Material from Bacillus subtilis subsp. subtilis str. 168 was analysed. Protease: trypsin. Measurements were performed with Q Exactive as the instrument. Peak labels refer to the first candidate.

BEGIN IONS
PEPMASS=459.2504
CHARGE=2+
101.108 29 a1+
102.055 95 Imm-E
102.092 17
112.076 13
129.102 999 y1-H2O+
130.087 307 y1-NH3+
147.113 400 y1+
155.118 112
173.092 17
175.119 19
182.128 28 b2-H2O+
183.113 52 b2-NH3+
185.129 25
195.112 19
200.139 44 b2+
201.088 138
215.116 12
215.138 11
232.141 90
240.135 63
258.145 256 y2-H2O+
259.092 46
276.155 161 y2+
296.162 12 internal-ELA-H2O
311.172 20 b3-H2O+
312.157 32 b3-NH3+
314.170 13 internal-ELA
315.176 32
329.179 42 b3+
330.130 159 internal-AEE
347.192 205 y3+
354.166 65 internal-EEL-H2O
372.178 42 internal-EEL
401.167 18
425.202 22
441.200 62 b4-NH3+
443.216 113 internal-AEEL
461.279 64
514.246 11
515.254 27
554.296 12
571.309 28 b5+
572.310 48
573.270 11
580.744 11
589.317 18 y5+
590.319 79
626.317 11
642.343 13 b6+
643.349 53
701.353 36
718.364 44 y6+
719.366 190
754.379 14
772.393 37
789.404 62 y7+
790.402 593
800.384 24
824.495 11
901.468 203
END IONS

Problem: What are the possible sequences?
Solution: KAEELAEK, probability 99%

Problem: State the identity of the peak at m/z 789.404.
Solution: Peak m/z 789.404 -> y7+: the last 7 residues (AEELAEK), charge 1+.

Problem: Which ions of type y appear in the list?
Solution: y1, y2, y3, y5, y6 and y7.

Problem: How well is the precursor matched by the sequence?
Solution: The calculated m/z equals 459.2506; accordingly, the error equals -0.3 ppm.